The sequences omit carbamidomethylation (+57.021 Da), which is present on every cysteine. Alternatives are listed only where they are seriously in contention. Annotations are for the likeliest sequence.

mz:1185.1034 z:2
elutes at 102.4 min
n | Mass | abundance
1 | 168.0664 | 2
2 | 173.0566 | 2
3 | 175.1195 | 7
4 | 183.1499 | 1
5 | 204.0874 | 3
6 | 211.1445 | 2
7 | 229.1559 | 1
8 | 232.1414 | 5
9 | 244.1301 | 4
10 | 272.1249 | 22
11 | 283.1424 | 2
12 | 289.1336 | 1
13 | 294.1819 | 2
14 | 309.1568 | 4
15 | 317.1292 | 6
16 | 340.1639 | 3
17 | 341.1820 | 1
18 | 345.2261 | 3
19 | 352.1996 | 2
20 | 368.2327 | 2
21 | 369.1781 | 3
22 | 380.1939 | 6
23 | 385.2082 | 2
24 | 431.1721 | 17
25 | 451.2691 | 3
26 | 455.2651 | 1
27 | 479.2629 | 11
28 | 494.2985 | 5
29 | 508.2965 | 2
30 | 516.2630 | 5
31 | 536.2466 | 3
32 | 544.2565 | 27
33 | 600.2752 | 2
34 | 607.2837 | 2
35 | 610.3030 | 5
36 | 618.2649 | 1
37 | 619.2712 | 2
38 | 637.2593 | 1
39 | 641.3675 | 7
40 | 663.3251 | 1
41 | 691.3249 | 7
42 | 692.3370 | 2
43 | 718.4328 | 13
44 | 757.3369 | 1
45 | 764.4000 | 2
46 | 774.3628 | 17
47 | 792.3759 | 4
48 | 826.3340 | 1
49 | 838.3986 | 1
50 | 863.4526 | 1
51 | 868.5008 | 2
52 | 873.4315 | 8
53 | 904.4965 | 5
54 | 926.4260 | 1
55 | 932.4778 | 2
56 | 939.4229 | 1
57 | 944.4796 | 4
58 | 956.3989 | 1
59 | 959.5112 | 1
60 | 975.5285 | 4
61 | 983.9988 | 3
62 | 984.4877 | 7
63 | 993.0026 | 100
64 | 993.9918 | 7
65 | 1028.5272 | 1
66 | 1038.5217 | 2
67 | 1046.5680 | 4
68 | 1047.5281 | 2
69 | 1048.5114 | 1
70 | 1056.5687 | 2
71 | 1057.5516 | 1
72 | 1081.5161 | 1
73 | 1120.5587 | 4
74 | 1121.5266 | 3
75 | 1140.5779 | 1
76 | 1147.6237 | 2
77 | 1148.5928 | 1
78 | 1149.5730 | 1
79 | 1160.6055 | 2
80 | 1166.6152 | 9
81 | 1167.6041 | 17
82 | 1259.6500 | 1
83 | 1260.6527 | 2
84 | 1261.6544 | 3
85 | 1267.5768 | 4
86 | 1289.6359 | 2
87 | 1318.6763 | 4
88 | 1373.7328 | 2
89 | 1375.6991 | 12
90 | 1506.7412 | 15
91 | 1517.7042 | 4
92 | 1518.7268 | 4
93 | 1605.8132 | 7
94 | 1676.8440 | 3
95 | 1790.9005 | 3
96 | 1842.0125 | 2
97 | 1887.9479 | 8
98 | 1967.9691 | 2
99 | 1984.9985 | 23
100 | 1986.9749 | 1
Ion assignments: 173.0566 b(2), 175.1195 y(1), 183.1499 internal-IP-28, 211.1445 internal-IP, 232.1414 y(2), 244.1301 a(3), 272.1249 b(3), 283.1424 internal-PNA, 309.1568 internal-PPN, 345.2261 y(3), 380.1939 internal-PPNA, 385.2082 b(4), 479.2629 internal-PPNAV, 508.2965 y(4), 610.3030 internal-PPNAVM, 718.4328 y(6), 764.4000 b(8), 863.4526 b(9), 904.4965 y(8), 944.4796 y(19)^2, 975.5285 y(9), 983.9988 y(20)-18^2, 984.4877 y(20)-17^2, 993.0026 y(20)^2, 1046.5680 y(10), 1147.6237 y(11), 1261.6544 y(12), 1318.6763 y(13), 1375.6991 y(14), 1506.7412 y(15), 1605.8132 y(16), 1676.8440 y(17), 1790.9005 y(18), 1887.9479 y(19), 1967.9691 y(20)-17, 1984.9985 y(20)
Proposed peptide: DGVIPPNAVMGGNTAAGEPLYIGR, 0.99
Mods: none
Elemental formula: C103H165N29O33S
Calculated mass: 2368.1845 Da
Intensity explained: 56%
Backbone bonds with an ion: 20 of 23
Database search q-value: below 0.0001
Species: Bombyx mori

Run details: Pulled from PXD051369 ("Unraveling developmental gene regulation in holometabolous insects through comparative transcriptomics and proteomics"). Biological source: Bombyx mori. The sample: material: whole animal; time: pupa, day 3 post-pupation; stage: pupa. The protein sample was treated with trypsin for digestion. Instrument: Orbitrap Exploris 480 (fragmentation by HCD).